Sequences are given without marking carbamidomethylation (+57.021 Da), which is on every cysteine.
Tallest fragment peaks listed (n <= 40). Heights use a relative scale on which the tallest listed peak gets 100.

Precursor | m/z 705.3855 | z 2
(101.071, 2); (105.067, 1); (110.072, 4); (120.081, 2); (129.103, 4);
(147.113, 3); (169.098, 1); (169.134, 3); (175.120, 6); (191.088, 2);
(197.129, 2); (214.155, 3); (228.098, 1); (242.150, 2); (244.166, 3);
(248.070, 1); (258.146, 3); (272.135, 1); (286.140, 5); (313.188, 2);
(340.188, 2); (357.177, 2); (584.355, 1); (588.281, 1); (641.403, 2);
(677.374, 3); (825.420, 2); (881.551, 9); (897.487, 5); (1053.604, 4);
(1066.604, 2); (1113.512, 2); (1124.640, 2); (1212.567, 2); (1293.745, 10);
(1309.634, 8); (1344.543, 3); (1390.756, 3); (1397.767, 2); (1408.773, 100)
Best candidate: GDLAGDPELVAKPK
Match probability: 0.90
Chemical formula: C62H104N16O21; Bonds covered: 5 of 13; Protein match: Leucine--tRNA ligase (leuS, A0ABY3Z6D1); Residues: 45-58; Neutral mass: 1408.756 Da
Fragment matches: y(1)-H2O 129.103 | y(1) 147.113 | y(2) 244.166 | a(3) 258.146 | b(3) 286.140 | b(4) 357.177 | y(8) 881.551 | y(10) 1053.604 | y(11) 1124.640

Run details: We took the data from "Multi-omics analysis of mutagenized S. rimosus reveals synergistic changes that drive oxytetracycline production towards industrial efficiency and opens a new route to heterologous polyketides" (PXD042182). The sample was obtained from Streptomyces rimosus subsp. rimosus. Peptides were produced with trypsin as the protease. Acquisition instrument: Q Exactive HF. Peaks come from MaxQuant's processed lists, in which most multiply charged fragments are given as 1+.